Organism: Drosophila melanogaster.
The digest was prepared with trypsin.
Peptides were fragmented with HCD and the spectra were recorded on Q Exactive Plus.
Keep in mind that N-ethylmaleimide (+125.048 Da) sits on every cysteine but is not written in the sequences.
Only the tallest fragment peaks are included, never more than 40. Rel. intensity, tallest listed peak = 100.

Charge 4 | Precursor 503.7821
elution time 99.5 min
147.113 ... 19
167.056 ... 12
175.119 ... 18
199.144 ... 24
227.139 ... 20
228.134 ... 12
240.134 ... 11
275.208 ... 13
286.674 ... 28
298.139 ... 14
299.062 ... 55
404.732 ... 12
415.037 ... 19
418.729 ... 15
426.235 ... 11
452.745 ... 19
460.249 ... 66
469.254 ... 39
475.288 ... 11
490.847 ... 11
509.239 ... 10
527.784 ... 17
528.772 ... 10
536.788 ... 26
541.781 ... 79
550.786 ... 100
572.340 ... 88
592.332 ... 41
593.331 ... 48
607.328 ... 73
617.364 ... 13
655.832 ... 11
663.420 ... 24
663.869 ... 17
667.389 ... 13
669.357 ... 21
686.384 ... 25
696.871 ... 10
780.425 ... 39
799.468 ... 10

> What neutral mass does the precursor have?
The neutral mass is 2011.099 Da, from (m/z − 1.00728) × 4.

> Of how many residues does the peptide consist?
Length: 17 residues.

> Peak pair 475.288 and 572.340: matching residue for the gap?
The difference is 97.052, which corresponds to proline (P), residue mass 97.053.

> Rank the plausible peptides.
#1 RVAQHPFTYILNPAEKK 0.99

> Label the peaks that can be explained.
147.113	y1
228.134	internal LN
275.208	y2
286.674	y5^2
298.139	internal PAE
418.729	b7^2
426.235	internal PAEK
460.249	b8-H2O^2
469.254	b8^2
475.288	y4
509.239	internal PFTY
541.781	b9-H2O^2
550.786	b9^2
572.340	y5
592.332	b5
607.328	b10^2
663.869	b11^2
669.357	y6-NH3
686.384	y6
799.468	y7

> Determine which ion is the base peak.
The annotation at m/z 550.786 is b9^2, which stands for the first 9 residues (RVAQHPFTY), charge 2+.